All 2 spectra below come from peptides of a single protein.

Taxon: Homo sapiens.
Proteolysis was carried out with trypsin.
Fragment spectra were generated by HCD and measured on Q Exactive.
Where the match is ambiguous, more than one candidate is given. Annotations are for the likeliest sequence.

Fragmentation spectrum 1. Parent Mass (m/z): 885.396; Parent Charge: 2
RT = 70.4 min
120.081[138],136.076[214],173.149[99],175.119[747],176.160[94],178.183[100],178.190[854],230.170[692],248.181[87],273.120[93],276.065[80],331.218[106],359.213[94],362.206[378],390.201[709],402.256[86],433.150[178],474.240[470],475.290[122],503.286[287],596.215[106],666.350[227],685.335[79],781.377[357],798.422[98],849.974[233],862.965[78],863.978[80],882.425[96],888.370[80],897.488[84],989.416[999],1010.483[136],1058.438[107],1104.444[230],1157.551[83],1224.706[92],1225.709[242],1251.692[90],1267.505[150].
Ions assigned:
120.08,imm. F
136.08,imm. Y
175.12,y1
230.17,cleaved tag
273.12,y2-NH3
276.07,internal C[+57.0215]D
362.21,a1
390.20,b1
433.15,y3-NH3
475.29,a2
503.29,b2
596.22,y4-NH3
666.35,b3
781.38,b4
882.43,b5
888.37,y7
989.42,y8
1010.48,b7
1104.44,y9
1157.55,b8
1267.51,y10
Leading candidate: [+229.1629]-C[+57.0215]IYN[+0.9840]TAGFYC[+57.0215]DR
Conf.: high

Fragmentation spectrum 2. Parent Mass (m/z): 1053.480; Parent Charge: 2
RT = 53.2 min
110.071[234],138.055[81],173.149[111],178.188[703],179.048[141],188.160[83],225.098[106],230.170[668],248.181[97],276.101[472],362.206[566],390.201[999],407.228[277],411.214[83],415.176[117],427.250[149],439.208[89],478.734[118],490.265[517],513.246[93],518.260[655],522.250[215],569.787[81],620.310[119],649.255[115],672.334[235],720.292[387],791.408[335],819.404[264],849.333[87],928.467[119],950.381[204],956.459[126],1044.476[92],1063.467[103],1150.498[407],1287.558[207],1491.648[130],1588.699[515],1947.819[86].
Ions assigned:
110.07,imm. H
179.05,y1
225.10,internal HS
230.17,cleaved tag
276.10,y2
362.21,a1
390.20,b1
415.18,y3-NH3
439.21,internal PGFH
490.27,a2
518.26,b2
569.79,b8-H2O(2+)
620.31,b9-H2O(2+)
649.26,y5
672.33,b4
720.29,y6
791.41,a5
819.40,b5
849.33,y7
928.47,a6
950.38,y8
956.46,b6
1044.48,precursor-H2O(2+)
1063.47,y9
1150.50,y10
1287.56,y11
1491.65,y13
1588.70,y14
Leading candidate: [+229.1629]-C[+57.0215]QPGFHSLTEAGC[+57.0215]RPC[+57.0215]
Conf.: high

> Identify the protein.
Laminin subunit gamma-1 (LAMC1, P11047).